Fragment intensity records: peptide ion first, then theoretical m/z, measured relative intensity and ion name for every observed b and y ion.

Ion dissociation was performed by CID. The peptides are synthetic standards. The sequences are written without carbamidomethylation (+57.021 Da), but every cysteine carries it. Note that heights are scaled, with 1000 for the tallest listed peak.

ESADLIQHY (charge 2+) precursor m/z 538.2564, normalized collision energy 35
182.081: 200 y1
217.082: 10 b2
319.140: 340 y2
394.701: 20 y6++
403.146: 20 b4
430.219: 400 y7++
447.199: 1000 y3
473.735: 20 y8++
516.230: 80 b5
560.283: 960 y4
629.314: 60 b6
673.367: 220 y5
757.373: 20 b7
788.394: 120 y6
859.431: 80 y7
894.432: 70 b8

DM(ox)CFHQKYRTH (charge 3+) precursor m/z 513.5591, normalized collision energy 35
156.077: 36 y1
263.070: 89 b2
288.648: 18 y4++
352.696: 71 y5++
413.226: 54 y3
416.725: 179 y6++
418.147: 36 b6++
423.100: 54 b3
482.194: 71 b7++
485.254: 268 y7++
558.789: 304 y8++
563.726: 18 b8++
570.169: 143 b4
576.289: 250 y4
638.804: 1000 y9++
641.776: 54 b9++
692.300: 179 b10++
704.384: 71 y5
707.228: 89 b5
712.322: 18 y10++
832.442: 36 y6
835.286: 36 b6

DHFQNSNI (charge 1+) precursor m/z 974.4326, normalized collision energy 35
400.162: 260 b3
447.220: 60 y4
528.220: 410 b4
575.278: 170 y5
642.263: 530 b5
722.347: 470 y6
729.295: 540 b6
843.338: 1000 b7
859.406: 550 y7

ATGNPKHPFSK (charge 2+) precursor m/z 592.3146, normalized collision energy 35
173.092: 27 b2
234.145: 162 y2
344.156: 162 b4
381.213: 108 y3
420.740: 162 y7++
441.209: 54 b5
475.746: 270 b9++
478.266: 1000 y4
506.272: 514 y9++
519.262: 243 b10++
556.796: 189 y10++
569.304: 243 b6
615.325: 243 y5
706.363: 135 b7
743.420: 81 y6
803.416: 54 b8
840.473: 703 y7
950.484: 324 b9
954.516: 54 y8
1011.537: 81 y9
1037.516: 162 b10

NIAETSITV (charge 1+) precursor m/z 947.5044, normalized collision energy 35
428.214: 73 b4
520.298: 73 y5
529.262: 195 b5
616.294: 268 b6
649.340: 73 y6
720.377: 98 y7
729.378: 1000 b7
830.425: 829 b8

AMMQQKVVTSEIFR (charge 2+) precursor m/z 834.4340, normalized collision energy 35
322.187: 50 y2
334.125: 20 b3
435.271: 110 y3
462.184: 60 b4
539.816: 20 y9++
564.314: 80 y4
590.242: 160 b5
603.846: 20 y10++
617.302: 10 b11++
651.346: 260 y5
667.875: 30 y11++
718.337: 80 b6
733.395: 450 y12++
752.394: 600 y6
798.915: 240 y13++
817.406: 470 b7
851.462: 960 y7
916.474: 200 b8
950.531: 1000 y8
1017.522: 70 b9
1078.625: 600 y9
1104.554: 20 b10
1206.684: 310 y10
1233.597: 40 b11
1334.743: 70 y11
1346.681: 40 b12
1465.783: 40 y12
1493.749: 50 b13

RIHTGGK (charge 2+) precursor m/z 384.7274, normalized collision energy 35
147.113: 240 y1
204.134: 220 y2
250.135: 10 y5++
254.653: 120 b4++
261.156: 380 y3
270.192: 210 b2
283.164: 770 b5++
306.677: 70 y6++
311.675: 370 b6++
362.203: 710 y4
407.251: 800 b3
499.262: 120 y5
508.299: 260 b4
565.320: 430 b5
612.346: 70 y6
622.342: 1000 b6

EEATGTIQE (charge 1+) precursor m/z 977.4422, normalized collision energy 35
330.130: 47 b3
389.203: 93 y3
488.199: 23 b5
490.251: 163 y4
547.272: 186 y5
589.246: 186 b6
648.320: 1000 y6
702.330: 977 b7
719.357: 628 y7
830.389: 791 b8

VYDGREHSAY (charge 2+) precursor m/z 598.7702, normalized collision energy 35
182.081: 120 y1
253.118: 70 y2
263.139: 60 b2
296.148: 10 b5++
340.150: 30 y3
378.166: 60 b3
410.191: 80 y7++
429.199: 140 b7++
435.187: 20 b4
467.704: 140 y8++
472.715: 390 b8++
477.209: 60 y4
508.233: 1000 b9++
549.236: 270 y9++
591.289: 140 b5
720.331: 60 b6
819.374: 130 y7
857.390: 210 b7
934.401: 240 y8
944.422: 50 b8
1015.459: 40 b9
1097.465: 20 y9

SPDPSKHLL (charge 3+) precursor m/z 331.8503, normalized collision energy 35
132.102: 20 y1
185.092: 60 b2
245.186: 30 y2
300.119: 510 b3
347.716: 1000 y6++
375.182: 30 b7++
382.245: 20 y3
397.172: 20 b4
405.229: 180 y7++
431.725: 60 b8++
453.756: 350 y8++
597.372: 10 y5
694.425: 20 y6

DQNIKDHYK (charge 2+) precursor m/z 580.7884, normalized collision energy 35
244.093: 273 b2
310.176: 182 y2
358.136: 242 b3
426.204: 91 b7++
447.235: 333 y3
459.246: 121 y7++
471.220: 303 b4
507.736: 121 b8++
523.275: 1000 y8++
562.262: 727 y4
690.357: 394 y5
714.342: 364 b6
803.441: 121 y6
851.401: 151 b7
917.484: 212 y7
1014.464: 182 b8